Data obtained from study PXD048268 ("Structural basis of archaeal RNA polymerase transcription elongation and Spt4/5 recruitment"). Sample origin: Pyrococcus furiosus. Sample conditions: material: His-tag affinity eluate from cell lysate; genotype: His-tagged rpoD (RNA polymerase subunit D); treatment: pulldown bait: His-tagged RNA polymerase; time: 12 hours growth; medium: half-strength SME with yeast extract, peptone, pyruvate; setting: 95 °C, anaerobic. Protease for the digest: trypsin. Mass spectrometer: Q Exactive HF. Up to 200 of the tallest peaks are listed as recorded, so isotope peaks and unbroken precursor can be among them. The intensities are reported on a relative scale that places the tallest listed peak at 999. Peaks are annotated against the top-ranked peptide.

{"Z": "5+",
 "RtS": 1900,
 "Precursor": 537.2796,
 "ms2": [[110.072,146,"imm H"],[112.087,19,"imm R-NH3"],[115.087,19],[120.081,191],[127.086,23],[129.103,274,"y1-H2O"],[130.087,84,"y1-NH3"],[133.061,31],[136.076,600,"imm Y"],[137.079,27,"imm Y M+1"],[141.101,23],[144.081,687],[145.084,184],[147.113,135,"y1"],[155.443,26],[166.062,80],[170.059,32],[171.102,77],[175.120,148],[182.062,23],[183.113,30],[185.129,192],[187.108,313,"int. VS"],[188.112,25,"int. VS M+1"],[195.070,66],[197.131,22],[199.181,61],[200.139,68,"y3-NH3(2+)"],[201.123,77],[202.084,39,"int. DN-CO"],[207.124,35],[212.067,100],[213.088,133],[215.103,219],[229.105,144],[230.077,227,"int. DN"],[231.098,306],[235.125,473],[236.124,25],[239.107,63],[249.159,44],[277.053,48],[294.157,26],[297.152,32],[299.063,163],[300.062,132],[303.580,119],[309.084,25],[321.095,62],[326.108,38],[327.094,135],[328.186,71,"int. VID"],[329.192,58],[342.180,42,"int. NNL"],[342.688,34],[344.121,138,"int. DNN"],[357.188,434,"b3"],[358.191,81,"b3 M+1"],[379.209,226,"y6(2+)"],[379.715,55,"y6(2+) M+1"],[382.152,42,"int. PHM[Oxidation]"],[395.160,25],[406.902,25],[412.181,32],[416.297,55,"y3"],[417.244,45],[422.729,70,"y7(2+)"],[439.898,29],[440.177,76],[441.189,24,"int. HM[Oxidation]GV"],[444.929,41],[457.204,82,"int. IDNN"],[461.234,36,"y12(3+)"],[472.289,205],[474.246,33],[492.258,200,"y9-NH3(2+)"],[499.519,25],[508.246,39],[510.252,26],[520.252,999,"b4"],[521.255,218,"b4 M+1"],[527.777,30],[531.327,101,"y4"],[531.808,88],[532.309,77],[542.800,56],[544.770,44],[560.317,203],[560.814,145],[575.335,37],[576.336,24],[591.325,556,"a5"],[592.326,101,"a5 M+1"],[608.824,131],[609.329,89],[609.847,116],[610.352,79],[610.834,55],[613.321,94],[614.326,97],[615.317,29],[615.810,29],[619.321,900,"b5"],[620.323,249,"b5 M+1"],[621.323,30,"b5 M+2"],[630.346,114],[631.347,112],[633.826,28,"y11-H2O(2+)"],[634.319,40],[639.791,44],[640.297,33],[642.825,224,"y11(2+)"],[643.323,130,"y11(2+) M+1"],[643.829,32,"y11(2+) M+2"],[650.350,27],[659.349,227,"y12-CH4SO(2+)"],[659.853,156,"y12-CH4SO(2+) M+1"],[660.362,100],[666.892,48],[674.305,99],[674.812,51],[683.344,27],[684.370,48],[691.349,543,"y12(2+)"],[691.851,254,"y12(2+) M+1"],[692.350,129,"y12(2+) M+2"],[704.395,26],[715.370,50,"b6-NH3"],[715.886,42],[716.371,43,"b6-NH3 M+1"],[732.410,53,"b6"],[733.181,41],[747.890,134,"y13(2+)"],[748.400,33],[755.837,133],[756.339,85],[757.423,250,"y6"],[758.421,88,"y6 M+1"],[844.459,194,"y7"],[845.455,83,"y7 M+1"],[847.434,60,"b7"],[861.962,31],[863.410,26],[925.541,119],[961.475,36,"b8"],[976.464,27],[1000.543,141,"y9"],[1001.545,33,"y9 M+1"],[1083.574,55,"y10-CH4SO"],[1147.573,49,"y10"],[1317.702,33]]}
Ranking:
1. RAEYVIDNNLLPHM[Oxidation]GVSPEDRIK, probability 0.99
Monoisotopic mass: 2681.3595 Da; Cleavages seen: 16 of 22; Protein match: DNA-directed RNA polymerase subunit beta (PF1564, Q8U0M3); Measured neutral mass: 2681.362 Da; Order not shown by the fragments: R1-E3, N9-L10, G15-V16, P18-E19, R21-I22